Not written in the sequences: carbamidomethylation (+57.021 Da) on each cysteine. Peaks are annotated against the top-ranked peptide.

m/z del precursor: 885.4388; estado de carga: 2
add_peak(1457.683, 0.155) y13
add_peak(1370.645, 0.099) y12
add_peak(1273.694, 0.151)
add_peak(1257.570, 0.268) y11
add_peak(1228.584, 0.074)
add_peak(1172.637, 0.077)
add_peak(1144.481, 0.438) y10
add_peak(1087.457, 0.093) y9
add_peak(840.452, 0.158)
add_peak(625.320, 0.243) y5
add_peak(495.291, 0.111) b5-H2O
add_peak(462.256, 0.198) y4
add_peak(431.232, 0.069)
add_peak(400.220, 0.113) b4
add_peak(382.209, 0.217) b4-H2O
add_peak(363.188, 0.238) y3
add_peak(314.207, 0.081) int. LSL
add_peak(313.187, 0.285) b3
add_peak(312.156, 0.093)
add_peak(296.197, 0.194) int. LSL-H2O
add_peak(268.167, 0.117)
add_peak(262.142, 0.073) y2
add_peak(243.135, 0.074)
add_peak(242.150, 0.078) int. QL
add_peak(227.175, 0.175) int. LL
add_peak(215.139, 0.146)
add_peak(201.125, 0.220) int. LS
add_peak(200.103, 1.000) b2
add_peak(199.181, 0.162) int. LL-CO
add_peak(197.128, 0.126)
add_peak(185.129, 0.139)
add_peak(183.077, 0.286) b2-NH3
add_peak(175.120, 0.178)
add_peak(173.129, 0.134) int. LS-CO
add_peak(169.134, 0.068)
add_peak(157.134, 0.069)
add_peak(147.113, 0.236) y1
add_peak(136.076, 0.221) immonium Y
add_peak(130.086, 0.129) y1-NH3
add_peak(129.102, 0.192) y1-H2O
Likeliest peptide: AQLSLLGSEMDYVTDK, very high
Modifications: none
Formula: C76H124N18O28S
Monoisotopic mass: 1768.8553 Da
Precursor mass error: +4.4 ppm
Order taken from the database: A1-Q2, S8-D11

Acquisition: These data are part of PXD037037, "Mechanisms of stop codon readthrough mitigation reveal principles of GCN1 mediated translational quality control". Species in the dataset: Caenorhabditis elegans and Homo sapiens. The protein sample was treated with trypsin for digestion. The instrument was Q Exactive HF, and the fragmentation method was HCD.